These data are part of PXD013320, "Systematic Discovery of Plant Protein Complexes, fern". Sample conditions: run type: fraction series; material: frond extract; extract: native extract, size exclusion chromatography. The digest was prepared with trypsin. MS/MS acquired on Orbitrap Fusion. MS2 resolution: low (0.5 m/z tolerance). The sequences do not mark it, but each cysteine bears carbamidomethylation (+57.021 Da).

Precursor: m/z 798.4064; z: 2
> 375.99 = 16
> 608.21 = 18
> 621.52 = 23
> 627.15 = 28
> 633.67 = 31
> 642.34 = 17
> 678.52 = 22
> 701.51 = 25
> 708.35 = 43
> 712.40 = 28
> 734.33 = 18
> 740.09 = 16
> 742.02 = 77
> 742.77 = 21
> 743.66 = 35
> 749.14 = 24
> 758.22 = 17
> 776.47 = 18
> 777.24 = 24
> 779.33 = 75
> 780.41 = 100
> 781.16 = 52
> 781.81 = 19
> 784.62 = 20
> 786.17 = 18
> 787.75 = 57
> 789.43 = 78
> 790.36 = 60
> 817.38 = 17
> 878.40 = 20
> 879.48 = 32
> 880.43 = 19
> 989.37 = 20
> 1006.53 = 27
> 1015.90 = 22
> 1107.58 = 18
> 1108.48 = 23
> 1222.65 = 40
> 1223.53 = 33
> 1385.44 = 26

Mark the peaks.
y6 708.35; y13++ 742.02; y7 779.33; prec-H2O++ 789.43; b7 817.38; y8 878.40; y9 1006.53; y10 1107.58; y11 1222.65; y11 isotope 1223.53; y12 1385.44

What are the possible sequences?
LPYDTQVANQATFK - confident

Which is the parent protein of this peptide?
non-specific serine/threonine protein kinase (KP509_26G068900, A0A8T2RM22), residues 121 to 134.